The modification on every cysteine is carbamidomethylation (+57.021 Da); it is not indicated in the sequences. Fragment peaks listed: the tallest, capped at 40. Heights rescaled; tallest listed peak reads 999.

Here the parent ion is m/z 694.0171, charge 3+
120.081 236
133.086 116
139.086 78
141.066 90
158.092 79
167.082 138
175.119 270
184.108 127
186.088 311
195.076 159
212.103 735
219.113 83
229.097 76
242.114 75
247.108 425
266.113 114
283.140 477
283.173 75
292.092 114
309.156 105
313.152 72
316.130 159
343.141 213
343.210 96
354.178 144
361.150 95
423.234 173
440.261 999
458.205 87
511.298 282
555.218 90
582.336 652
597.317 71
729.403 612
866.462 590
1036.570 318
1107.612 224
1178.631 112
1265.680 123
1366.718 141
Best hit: [Formyl]-FANPNAATSAAGIHFAAPPAR
Est. probability: 80%
Lower-ranked matches: none
Ion assignments: 175.119 [y1]; 343.210 [y3]; 440.261 [y4]; 511.298 [y5]; 582.336 [y6]; 729.403 [y7]; 866.462 [y8]; 1036.570 [y10]; 1107.612 [y11]; 1265.680 [y13]; 1366.718 [y14]; 247.108 [b2]; 361.150 [b3]; 458.205 [b4]; 158.092 [y1-NH3]; 423.234 [y4-NH3]; 229.097 [b2-H2O]; 343.141 [b3-H2O]; 555.218 [b5-NH3]; 219.113 [a2]; 184.108 [internal NP-CO]; 186.088 [internal AN]; 212.103 [internal NP]; 283.140 [internal ANP]; 354.178 [internal PNAA]; 120.081 [imm(F)]

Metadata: Cleaved with trypsin. The data come from Q Exactive HF.